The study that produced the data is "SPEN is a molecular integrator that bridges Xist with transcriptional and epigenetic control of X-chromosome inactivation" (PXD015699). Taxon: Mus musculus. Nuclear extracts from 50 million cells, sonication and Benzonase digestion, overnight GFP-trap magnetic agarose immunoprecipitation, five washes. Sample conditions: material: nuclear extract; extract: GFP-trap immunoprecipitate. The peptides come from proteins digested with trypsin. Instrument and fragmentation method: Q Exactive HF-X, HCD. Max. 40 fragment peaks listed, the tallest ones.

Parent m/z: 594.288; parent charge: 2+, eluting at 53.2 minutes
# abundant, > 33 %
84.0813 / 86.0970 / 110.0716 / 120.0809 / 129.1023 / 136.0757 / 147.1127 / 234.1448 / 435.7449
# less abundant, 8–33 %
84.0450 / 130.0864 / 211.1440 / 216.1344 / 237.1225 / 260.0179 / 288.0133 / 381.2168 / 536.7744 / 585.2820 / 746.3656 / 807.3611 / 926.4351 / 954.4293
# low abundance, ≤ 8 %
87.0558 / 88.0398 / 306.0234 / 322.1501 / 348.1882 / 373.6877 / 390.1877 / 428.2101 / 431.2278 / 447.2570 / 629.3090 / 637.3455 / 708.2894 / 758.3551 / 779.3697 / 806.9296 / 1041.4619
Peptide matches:
- DSDFRSVFSK	98%
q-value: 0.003; Taxon: Mus musculus; Measured neutral mass: 1186.561 Da; Order not shown by the fragments: S2-D3, F4-S6
Fragment matches:
- 147.1127: y1 +K
- 234.1448: y2 +S
- 381.2168: y3 +F
- 435.7449: y7++
- 536.7744: y9++ +SD
- 708.2894: b6
- 807.3611: b7 +V
- 954.4293: b8 +F
- 1041.4619: b9 +S
- 129.1023: y1-H2O
- 130.0864: y1-NH3
- 216.1344: y2-H2O
- 88.0398: a1
- 779.3697: a7
- 926.4351: a8
- 585.2820: p-H2O++
- 84.0813: immonium K-NH3
- 120.0809: immonium F